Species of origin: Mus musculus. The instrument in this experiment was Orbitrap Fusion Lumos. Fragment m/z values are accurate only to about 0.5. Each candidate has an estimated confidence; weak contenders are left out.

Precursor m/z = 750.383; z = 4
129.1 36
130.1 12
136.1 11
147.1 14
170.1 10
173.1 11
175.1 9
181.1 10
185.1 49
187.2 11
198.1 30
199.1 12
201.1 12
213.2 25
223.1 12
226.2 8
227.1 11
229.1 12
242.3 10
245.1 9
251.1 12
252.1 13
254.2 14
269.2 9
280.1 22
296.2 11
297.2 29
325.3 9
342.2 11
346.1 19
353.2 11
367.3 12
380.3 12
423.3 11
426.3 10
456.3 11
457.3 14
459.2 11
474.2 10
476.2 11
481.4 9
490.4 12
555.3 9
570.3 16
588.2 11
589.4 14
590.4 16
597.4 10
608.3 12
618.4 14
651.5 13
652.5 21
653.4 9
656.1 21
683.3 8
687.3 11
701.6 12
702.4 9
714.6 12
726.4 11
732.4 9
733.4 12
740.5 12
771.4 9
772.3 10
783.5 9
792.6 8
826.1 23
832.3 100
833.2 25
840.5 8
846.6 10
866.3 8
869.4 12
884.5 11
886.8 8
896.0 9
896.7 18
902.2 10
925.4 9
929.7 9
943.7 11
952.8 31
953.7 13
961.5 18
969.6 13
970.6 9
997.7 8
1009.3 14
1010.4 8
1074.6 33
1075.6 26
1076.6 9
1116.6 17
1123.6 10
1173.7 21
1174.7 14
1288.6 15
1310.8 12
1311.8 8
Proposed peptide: SQVET[Phospho]EDLILKPGVVHVIDIDRGEEK (60%) or S[Phospho]QVETEDLILKPGVVHVIDIDRGEEK (40%)
Measured neutral mass: 2997.503 Da
Peak labels for the first candidate: y1-18 129.1; y1 147.1; b2-18 198.1; b3-18 297.2; b4-18 426.3; b5-17 608.3; y5 618.4; y6 733.4; b7-98 771.4; y14^2 783.5; y15^2 832.3; y7 846.6; b7 869.4; b8-98 884.5; y17^2 952.8; y8 961.5; y18^2 1009.3; y9 1074.6; y9 iso1 1075.6; y10 1173.7; y10 iso1 1174.7; y11 1310.8; y11 iso1 1311.8